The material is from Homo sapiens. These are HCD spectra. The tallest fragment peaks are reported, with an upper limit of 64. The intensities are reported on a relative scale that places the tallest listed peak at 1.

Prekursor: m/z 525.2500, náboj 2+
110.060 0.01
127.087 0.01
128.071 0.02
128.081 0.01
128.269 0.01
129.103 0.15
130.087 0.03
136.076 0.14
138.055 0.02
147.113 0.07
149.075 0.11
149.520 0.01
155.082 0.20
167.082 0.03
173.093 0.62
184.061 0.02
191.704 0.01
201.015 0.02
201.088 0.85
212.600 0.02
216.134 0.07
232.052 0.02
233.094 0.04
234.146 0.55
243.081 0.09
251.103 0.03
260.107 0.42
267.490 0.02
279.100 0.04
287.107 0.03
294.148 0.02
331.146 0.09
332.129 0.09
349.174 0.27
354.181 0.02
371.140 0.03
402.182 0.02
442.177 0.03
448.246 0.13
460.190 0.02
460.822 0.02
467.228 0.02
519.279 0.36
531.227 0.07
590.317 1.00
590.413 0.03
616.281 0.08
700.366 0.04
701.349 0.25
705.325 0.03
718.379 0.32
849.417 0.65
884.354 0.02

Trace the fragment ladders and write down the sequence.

The precursor's neutral mass is 1048.485 Da, given m/z 525.2500 and charge 2+.

y-ion ladder, read starting at the C-terminus, from H2O plus a proton (19.018):
y1 147.113: +128.095 = K
y2 234.146: +87.033 = S
y3 349.174: +115.028 = D
y4 448.246: +99.072 = V
y5 519.279: +71.033 = A
y6 590.317: +71.038 = A
y7 718.379: +128.062 = Q
y8 849.417: +131.038 = M
From the last y ion to the whole peptide (MH+): 200.08 = possibly A + E (order not shown)

b ions read from the N-terminal end; the starting point is a proton (1.007):
b2 201.088: +200.081 = possibly A + E (order not shown)
b3 332.129: +131.041 = M
b4 460.190: +128.061 = Q
b5 531.227: +71.037 = A

Together the steps give <200.081>MQAAVDSK, with each open stretch written as its mass.

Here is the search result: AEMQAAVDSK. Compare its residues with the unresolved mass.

The gap of 200.081 is AE, calculated 200.080.
The peptide's calculated mass is 1048.486 Da.

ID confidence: almost certain, 99%
Annotation: 147.113 -> y1, 234.146 -> y2, 349.174 -> y3, 448.246 -> y4, 519.279 -> y5, 590.317 -> y6, 718.379 -> y7, 849.417 -> y8, 201.088 -> b2, 332.129 -> b3, 460.190 -> b4, 531.227 -> b5, 129.103 -> y1-H2O, 130.087 -> y1-NH3, 216.134 -> y2-H2O, 700.366 -> y7-H2O, 701.349 -> y7-NH3, 442.177 -> b4-H2O, 173.093 -> a2, 260.107 -> internal-MQ, 331.146 -> internal-MQA, 402.182 -> internal-MQAA